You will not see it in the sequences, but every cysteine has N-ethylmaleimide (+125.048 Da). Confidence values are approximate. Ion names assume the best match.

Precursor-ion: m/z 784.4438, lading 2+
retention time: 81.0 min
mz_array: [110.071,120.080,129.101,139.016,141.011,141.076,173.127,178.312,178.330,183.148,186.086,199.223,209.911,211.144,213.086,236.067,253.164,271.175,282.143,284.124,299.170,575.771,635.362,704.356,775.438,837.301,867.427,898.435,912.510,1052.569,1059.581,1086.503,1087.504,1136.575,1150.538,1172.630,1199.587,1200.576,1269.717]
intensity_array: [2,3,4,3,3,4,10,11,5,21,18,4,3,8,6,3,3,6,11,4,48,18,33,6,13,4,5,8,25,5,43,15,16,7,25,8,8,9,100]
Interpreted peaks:
mz,ion
912.510,y9
1059.581,y10
1269.717,y12
635.362,y12^2+
186.086,b2
299.170,b3
129.101,y1-H2O
282.143,b3-NH3
271.175,a3
775.438,precursor-H2O^2+
183.148,internal IP-CO
211.144,internal IP
120.080,F immonium
Top candidate: QGIPIFGAPLQVEAK
Certainty: 0.90
Molecular formula: C73H118N18O20
Calculated monoisotopic mass: 1566.8770 Da
Mass error: -2.5 ppm
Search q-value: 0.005
Protein match: Nucleolar protein 16 (FGENESH: predicted gene_4.180, A0A0K3CCA9)
Protein positions: 217-231
Protein's organism: Rhodotorula toruloides
Residues whose order the peaks leave open: Q1-G2, P4-I5, G7-K15
Probably co-isolated: SANIHDFIMGLPDAYNTEVGGK, 3+, precursor 783.71. Ions: y7 704.356, b8 898.435, b10 1086.503, y11 1150.538, b11 1199.587

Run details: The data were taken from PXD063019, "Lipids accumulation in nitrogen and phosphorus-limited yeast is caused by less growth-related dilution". Species in the dataset: Yarrowia lipolytica and Rhodotorula toruloides. Experimental condition: strain: IFO0880; material: cells; method: label-free data-dependent acquisition, Orbitrap Fusion Lumos. enzyme=trypsin. The fragmentation method was HCD.